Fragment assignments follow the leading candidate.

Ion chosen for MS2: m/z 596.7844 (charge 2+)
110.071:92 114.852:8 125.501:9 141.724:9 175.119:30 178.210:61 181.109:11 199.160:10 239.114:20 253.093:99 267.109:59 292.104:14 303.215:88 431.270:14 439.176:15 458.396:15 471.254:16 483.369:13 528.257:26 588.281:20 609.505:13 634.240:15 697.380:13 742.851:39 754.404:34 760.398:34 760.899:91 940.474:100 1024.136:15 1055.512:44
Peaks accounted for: y1 +R = 175.119, y3 +KQ = 431.270, y5 +HE = 697.380, y6 +G = 754.404, y7 +W = 940.474, y8 +D = 1055.512, y8++ = 528.257, b2 +HD = 253.093, b3 +W = 439.176, precursor-NH3++ = 588.281, internal-HE-CO = 239.114, internal-HE = 267.109, imm H = 110.071
Peptide call: HDWGHEKQR
Confidence: 99%
Mods: none | Calculated monoisotopic mass: 1191.5534 Da | Mass error: +0.7 ppm | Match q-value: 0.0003 | Stretches of unproven order: H5-E6, K7-Q8

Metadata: Species of origin: Macaca mulatta. Aged female rhesus monkeys received a cortical injury to the hand area of primary motor cortex and were given intravenous vehicle (PBS) or mesenchymal stromal cell-derived extracellular vesicles; brain tissue, CSF and plasma proteomes were profiled over time. These runs are depleted plasma collected 14 days after injury, before the second infusion, from six monkeys. Conditions of this sample: material: depleted plasma; health: cortical injury of primary motor cortex; time: 14 days after injury (before second infusion). The protease here was trypsin. How were the spectra acquired? On Orbitrap Fusion Lumos, using HCD.